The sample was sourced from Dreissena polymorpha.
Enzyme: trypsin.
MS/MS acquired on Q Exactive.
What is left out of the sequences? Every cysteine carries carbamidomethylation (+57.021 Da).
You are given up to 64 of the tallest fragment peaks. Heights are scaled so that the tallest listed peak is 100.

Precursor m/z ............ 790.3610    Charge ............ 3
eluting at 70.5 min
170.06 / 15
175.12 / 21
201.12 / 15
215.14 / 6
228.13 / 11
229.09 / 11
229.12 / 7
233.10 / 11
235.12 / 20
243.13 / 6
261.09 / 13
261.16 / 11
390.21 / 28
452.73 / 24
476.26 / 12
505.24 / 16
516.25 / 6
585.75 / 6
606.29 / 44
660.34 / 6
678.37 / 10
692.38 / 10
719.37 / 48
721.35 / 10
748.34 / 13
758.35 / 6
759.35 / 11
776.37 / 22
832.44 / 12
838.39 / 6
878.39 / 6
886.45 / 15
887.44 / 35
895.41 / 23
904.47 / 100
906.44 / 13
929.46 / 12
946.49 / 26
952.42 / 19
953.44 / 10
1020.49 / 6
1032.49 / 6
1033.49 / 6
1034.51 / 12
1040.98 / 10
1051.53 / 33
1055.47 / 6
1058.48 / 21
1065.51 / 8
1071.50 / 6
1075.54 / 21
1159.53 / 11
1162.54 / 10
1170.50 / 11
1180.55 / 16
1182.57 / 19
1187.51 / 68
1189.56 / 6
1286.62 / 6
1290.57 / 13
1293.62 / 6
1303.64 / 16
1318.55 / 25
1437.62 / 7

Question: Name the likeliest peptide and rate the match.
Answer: NNTFRDFYEMFPDRFQNK (prob. 0.99)

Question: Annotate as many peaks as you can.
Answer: b2 at 229.09 | EM-CO internal at 233.10 | EM internal at 261.09 | y2 at 261.16 | y7++ at 452.73 | b9-NH3++ at 585.75 | y5 at 692.38 | b6 at 748.34 | PDRFQN internal at 758.35 | b7-NH3 at 878.39 | y7-H2O at 886.45 | y7-NH3 at 887.44 | b7 at 895.41 | y7 at 904.47 | y15++ at 1020.49 | y8-NH3 at 1034.51 | y8 at 1051.53 | b8 at 1058.48 | b9-NH3 at 1170.50 | y9 at 1182.57 | b9 at 1187.51 | y10-H2O at 1293.62 | b10 at 1318.55

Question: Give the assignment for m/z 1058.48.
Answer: m/z: 1058.48 | Ion: b8 | Description: the first 8 residues (NNTFRDFY), charge 1+

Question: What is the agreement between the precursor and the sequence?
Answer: -3.5 ppm, based on a calculated m/z of 790.3638.

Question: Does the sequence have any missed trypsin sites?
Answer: Missed after R5 and R14; count 2.